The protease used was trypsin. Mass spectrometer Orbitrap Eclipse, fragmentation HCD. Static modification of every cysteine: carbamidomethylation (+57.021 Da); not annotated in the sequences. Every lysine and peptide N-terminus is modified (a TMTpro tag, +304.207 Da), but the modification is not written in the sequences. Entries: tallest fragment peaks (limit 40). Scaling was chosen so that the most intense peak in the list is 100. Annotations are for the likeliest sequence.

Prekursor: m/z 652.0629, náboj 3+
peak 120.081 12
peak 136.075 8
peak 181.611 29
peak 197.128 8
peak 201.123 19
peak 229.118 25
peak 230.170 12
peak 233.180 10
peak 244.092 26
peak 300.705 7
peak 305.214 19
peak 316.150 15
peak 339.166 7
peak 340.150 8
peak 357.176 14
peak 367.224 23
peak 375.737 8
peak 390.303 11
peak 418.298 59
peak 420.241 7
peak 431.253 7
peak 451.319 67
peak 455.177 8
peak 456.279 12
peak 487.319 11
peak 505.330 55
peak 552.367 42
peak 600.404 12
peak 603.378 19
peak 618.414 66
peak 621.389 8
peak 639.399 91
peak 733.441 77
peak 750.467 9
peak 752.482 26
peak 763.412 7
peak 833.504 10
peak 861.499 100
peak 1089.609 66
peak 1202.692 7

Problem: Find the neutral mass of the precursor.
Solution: 1953.167 Da [(m/z − 1.00728) × 3].

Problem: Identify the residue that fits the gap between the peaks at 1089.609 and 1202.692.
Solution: Observed difference: 113.083. Matching residue: leucine or isoleucine (L/I). Residue mass: 113.084.

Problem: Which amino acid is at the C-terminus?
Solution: Residue: lysine (K).

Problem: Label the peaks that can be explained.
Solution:
mz,ion
451.319,y1
552.367,y2
639.399,y3
752.482,y4
418.298,b1
505.330,b2
618.414,b3
733.441,b4
861.499,b5
1089.609,b7
1202.692,b8
621.389,y3-H2O
487.319,b2-H2O
600.404,b3-H2O
390.303,a1
833.504,a5
201.123,internal SL
229.118,internal LD
244.092,internal DQ
316.150,internal SLD
357.176,internal LDQ
305.214,tag ion

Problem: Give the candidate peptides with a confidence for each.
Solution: ISLDQIDLLSTK [99%]

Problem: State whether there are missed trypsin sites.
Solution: None present.

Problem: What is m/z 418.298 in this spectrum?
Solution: Peak at m/z 418.298, assigned b1: the first residue (I), charge 1+.

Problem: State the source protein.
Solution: DNA primase large subunit (PRIM2, P49643), residues 271 to 282.

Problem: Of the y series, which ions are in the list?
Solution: y1, y2, y3 and y4.